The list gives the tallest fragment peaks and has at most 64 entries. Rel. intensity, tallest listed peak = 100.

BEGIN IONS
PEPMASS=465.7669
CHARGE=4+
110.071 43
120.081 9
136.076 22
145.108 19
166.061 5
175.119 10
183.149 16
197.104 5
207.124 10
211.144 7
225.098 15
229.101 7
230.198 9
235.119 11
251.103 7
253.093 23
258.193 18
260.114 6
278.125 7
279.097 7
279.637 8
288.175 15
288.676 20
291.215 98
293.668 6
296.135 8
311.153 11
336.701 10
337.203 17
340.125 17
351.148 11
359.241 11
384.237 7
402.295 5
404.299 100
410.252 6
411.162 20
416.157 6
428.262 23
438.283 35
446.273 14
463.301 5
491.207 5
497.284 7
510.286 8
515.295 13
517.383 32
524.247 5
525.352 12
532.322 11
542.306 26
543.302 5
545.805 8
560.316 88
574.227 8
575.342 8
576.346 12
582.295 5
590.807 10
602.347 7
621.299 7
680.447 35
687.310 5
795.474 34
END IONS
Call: [iTRAQ4plex]-LTSNPLASHDYILK[iTRAQ4plex] - almost certain, 99%
Modifications: an iTRAQ 4-plex tag on the N-terminus and an iTRAQ 4-plex tag on K14; Precursor error: -0.6 ppm; Share of listed intensity explained: 72%; Cleavages seen: 12 of 13; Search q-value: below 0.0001; Protein: Endoplasmic reticulum-Golgi intermediate compartment protein 1 (Ergic1, Q9DC16); Position in protein: 177-190; Organism: Mus musculus; Measured neutral mass: 1859.038 Da
Identified fragments: {"imm(H)": 110.071, "imm(Y)": 136.076, "intact tag": 145.108, "internal-PL-CO": 183.149, "internal-SH-CO": 197.104, "internal-PL": 211.144, "internal-SH": 225.098, "a1": 230.198, "internal-DY-CO": 251.103, "internal-HD": 253.093, "b1": 258.193, "internal-ASH-H2O": 278.125, "internal-DY": 279.097, "y1": 291.215, "internal-ASH": 296.135, "internal-SHD": 340.125, "b2": 359.241, "y2": 404.299, "internal-ASHD": 411.162, "internal-HDY": 416.157, "b3-H2O": 428.262, "b3": 446.273, "y7(2+)": 510.286, "y3": 517.383, "a4": 532.322, "b4-H2O": 542.306, "y8(2+)": 545.805, "b4": 560.316, "b10-NH3(2+)": 582.295, "b10(2+)": 590.807, "y9(2+)": 602.347, "internal-PLASHD": 621.299, "y4": 680.447, "y5": 795.474}

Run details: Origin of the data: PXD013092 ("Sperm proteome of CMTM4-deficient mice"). The sample was taken from Mus musculus. Sample conditions: material: sperm; itraq mix: Cmtm4 knockout and wild type. The protease used was trypsin. The mass spectrometer used for acquisition was Q Exactive.